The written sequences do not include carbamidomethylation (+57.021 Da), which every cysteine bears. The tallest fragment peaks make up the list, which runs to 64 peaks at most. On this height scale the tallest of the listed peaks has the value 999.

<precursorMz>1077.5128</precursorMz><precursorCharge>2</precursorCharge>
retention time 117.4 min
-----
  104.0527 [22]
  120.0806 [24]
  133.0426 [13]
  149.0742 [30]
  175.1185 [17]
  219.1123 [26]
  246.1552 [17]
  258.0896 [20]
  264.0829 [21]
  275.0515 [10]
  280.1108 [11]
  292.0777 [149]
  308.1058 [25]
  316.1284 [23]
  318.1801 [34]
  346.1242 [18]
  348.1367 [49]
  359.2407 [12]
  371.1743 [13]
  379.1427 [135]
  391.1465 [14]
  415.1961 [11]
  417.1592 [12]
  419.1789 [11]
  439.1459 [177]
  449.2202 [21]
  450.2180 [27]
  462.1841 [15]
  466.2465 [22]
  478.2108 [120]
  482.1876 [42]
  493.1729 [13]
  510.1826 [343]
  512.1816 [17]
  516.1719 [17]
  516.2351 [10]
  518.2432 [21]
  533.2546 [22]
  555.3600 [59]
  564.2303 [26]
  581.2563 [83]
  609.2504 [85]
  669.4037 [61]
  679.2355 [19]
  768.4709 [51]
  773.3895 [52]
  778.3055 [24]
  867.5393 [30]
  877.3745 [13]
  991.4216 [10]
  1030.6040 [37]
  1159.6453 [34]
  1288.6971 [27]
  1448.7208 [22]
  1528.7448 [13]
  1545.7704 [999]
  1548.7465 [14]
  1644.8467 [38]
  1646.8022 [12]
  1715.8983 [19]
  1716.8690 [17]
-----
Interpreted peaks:
  104.05 M immonium
  120.08 F immonium
  133.04 C(cam) immonium
  175.12 y1
  219.11 int(FA)
  246.16 y2
  258.09 int(PC)
  264.08 a2
  280.11 int(CF-CO)
  292.08 b2
  308.11 int(CF)
  318.18 int(FAV)
  359.24 y3
  379.14 int(CFA)
  439.15 b3
  478.21 int(CFAV)
  482.19 a4
  510.18 b4
  516.17 int(PCEE)
  555.36 y5
  581.26 a5
  609.25 b5
  669.40 y6
  679.24 int(PCEEY)
  768.47 y7
  773.39 y13(2+)
  778.31 int(PCEEYV)
  867.54 y8
  1030.60 y9
  1159.65 y10
  1288.70 y11
  1448.72 y12
  1528.74 y13-NH3
  1545.77 y13
  1644.85 y14
What it could be:
#1 MCFAVPCEEYVVNPVLAR, secure, 99%
Formula: C95H148N24O27S3 | Calculated monoisotopic mass: 2153.0108 Da | Precursor error: +0.1 ppm | Bond coverage: 15 of 17 | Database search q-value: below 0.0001 | Precursor neutral mass: 2153.011 Da | Order taken from the database: M1-C2, P14-V15

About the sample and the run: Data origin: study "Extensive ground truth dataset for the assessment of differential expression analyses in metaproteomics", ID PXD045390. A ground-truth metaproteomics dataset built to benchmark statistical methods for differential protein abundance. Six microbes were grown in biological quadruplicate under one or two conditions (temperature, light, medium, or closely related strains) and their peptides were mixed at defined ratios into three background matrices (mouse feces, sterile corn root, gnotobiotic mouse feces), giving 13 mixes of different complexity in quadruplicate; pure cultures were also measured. The proteins underwent trypsin digestion. Instrument used: Orbitrap Exploris 480. Fragmentation used: HCD.